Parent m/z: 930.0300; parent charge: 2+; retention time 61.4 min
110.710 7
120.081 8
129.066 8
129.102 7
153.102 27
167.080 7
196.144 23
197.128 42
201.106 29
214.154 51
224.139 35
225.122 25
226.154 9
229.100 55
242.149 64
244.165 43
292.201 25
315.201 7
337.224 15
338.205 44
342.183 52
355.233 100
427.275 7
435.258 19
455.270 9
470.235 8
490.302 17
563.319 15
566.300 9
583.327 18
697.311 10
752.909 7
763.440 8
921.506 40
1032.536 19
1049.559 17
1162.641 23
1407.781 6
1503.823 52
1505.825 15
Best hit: QLLPMLLQGTSIFTAPK as its M+1 isotope (strong)
Elemental formula: C86H144N20O23S | Theoretical neutral mass: 1857.0434 Da | Intensity explained: 79% | From protein: Helicase MOV-10 (MOV10, Q9HCE1) | Location: 302-318
Explained peaks:
- 355.233: b3
- 242.149: b2
- 229.100: int PM
- 342.183: int LPM
- 1503.823: y14
- 214.154: a2
- 338.205: b3-NH3
- 244.165: y2
- 921.506: y9
- 224.139: b2-H2O
- 201.106: int PM-CO
- 225.122: b2-NH3
- 1162.641: y11
- 1032.536: y10-NH3
- 435.258: b4-NH3
- 583.327: b5
- 1049.559: y10
- 563.319: y5
- 337.224: b3-H2O
- 455.270: int LLPM
- 226.154: y2-H2O
- 566.300: b5-NH3
- 120.081: F immonium
- 763.440: y7
- 315.201: y3
- 129.102: y1-H2O

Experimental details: Sample species: Homo sapiens. Enzyme: trypsin. The spectra were recorded with HCD fragmentation.